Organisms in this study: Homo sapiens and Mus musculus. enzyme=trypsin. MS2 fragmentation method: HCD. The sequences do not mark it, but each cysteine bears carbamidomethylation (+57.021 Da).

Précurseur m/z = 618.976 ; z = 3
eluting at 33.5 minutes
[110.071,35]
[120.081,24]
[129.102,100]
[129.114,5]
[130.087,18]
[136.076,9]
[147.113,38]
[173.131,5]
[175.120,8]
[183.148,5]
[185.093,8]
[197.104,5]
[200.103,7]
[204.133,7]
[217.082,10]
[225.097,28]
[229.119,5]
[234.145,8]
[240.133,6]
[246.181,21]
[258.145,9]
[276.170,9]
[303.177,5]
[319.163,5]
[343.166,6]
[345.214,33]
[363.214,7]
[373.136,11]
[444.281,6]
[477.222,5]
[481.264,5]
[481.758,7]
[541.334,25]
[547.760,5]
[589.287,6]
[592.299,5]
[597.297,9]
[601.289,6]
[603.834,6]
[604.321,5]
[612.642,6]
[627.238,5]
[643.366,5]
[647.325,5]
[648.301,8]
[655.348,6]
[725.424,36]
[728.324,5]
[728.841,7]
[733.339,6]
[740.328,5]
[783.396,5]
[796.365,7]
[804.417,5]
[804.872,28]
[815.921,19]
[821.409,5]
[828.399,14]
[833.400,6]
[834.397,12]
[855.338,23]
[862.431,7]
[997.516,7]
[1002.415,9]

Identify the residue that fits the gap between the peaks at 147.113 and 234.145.
The residue mass of serine (S) is 87.032, which matches the gap of 87.032.

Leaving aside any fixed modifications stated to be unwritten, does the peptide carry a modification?
No modification to report.

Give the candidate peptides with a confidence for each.
SHSEEGLDFKPSPPLSK
How sure: firm
Alternative assignments: nothing close

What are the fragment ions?
mz,ion
129.10,y1-H2O
147.11,y1
725.42,y7
110.07,imm H
225.10,b2
541.33,y5
120.08,imm F
855.34,b8
815.92,y15^2
130.09,y1-NH3
1002.42,b9
234.15,y2
363.21,y7^2
444.28,y4
643.37,y12^2
197.10,a2
627.24,b6
740.33,b7

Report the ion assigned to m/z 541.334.
The annotation at m/z 541.334 is y5, which stands for the last 5 residues (PPLSK), charge 1+.